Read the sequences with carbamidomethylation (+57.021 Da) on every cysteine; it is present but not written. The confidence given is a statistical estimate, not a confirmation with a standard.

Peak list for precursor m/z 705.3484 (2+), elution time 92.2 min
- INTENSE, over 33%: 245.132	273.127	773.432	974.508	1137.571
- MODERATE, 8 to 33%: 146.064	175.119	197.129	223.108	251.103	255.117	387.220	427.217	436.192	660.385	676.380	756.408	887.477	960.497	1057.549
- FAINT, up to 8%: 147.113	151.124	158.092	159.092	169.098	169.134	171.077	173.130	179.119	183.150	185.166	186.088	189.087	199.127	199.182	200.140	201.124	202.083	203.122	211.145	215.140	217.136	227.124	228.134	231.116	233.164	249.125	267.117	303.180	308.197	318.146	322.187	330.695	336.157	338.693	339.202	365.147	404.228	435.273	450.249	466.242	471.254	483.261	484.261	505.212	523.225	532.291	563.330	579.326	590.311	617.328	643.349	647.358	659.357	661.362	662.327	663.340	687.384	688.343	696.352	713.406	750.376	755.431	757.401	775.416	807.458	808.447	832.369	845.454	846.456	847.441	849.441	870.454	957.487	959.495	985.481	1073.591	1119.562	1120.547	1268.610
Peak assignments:
m/z 175.119: y1 +R
m/z 303.180: y3 +GA
m/z 466.242: y4 +Y
m/z 579.326: y5 +L
m/z 676.380: y6 +P
m/z 338.693: y6^2
m/z 773.432: y7 +P
m/z 387.220: y7^2
m/z 887.477: y8 +N
m/z 974.508: y9 +S
m/z 1137.571: y10 +Y
m/z 1268.610: y11 +M
m/z 273.127: b2 +[Acetyl]-VM
m/z 436.192: b3 +Y
m/z 523.225: b4 +S
m/z 158.092: y1-17
m/z 659.357: y6-17
m/z 756.408: y7-17
m/z 870.454: y8-17
m/z 957.487: y9-17
m/z 1119.562: y10-18
m/z 1120.547: y10-17
m/z 255.117: b2-18
m/z 505.212: b4-18
m/z 245.132: a2
m/z 183.150: int(PL-28)
m/z 202.083: int(SN)
m/z 211.145: int(PL)
m/z 223.108: int(YS-28)
m/z 251.103: int(YS)
m/z 308.197: int(PPL)
m/z 365.147: int(YSN)
Rank 1: [Acetyl]-VMYSNPPLYGAR, probability 0.80

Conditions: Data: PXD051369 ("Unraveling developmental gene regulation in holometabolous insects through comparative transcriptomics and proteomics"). The sample was obtained from Bombyx mori. Proteins were digested with trypsin. These are HCD spectra acquired on Orbitrap Exploris 480.